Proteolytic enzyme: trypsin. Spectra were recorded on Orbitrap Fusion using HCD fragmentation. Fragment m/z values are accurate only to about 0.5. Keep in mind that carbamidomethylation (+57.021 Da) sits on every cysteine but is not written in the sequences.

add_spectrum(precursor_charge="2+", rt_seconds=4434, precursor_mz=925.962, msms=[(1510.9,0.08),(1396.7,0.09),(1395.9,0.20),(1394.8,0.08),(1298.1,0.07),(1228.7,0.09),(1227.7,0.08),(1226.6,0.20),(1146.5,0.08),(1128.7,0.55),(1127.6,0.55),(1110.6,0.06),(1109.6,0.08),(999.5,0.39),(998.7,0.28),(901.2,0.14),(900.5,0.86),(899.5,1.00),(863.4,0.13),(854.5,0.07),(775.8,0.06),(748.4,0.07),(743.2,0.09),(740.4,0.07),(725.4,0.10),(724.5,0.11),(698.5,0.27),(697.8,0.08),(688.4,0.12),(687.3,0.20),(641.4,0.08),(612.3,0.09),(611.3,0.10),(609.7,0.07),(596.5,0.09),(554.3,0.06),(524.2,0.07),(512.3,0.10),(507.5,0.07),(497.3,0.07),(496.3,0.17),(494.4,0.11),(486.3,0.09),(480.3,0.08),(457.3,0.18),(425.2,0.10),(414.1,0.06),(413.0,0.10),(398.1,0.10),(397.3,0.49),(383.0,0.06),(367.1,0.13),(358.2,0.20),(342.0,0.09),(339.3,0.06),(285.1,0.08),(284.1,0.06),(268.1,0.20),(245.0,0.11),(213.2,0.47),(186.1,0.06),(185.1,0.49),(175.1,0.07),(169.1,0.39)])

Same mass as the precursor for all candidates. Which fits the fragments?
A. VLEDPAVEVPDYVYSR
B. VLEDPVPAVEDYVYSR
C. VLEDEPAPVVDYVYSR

Best fit: A

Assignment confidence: firm, 99%
Fragment ions:
175.1: y1
185.1: a2
213.2: b2
425.2: y3
457.3: b4
524.2: y4
554.3: b5
687.3: y5
697.8: y12++
724.5: b7
899.5: y7
998.7: y8
1109.6: y9-H2O
1127.6: y9
1226.6: y10
1227.7: y10 isotope
1394.8: y12